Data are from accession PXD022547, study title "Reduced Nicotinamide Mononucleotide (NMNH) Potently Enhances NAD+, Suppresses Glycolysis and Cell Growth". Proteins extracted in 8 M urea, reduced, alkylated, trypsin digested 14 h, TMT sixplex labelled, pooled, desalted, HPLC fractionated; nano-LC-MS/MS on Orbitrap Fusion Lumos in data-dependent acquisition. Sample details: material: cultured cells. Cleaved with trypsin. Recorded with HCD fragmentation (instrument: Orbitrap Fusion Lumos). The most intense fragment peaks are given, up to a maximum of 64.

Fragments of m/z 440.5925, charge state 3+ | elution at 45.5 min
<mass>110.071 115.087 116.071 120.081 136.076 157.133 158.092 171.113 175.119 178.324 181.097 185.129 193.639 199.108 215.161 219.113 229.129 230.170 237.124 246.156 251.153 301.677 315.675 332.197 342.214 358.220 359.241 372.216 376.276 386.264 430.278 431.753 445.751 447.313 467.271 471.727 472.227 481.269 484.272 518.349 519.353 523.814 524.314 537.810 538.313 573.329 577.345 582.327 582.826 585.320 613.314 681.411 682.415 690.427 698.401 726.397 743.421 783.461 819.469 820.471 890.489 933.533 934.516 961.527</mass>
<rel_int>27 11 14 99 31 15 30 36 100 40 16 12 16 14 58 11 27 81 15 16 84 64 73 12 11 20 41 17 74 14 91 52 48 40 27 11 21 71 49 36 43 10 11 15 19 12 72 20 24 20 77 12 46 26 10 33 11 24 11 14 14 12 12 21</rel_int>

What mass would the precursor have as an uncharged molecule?
Neutral mass = 3 × (m/z − 1.00728) = 1318.756 Da.

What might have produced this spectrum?
(+229.16)-RDELFALAR, near certain

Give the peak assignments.
120.081 is F immonium, 157.133 is int. AL-28, 158.092 is y1-17, 175.119 is y1, 185.129 is int. AL, 193.639 is b1^2+, 219.113 is int. FA, 229.129 is y2-17, 230.170 is whole tag, 246.156 is y2, 251.153 is b2^2+, 315.675 is b3^2+, 332.197 is int. LFA, 342.214 is y3-17, 359.241 is y3, 372.216 is b4^2+, 430.278 is y4, 445.751 is b5^2+, 481.269 is b6^2+, 484.272 is b2-17, 537.810 is b7^2+, 538.313 is b7^2+ M+1, 573.329 is b8^2+, 577.345 is y5, 613.314 is b3-17, 690.427 is y6, 726.397 is b4-17, 743.421 is b4, 819.469 is y7, 890.489 is b5, 933.533 is a6, 961.527 is b6

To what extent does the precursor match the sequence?
From the calculated m/z, 440.5926, an error of -0.3 ppm follows.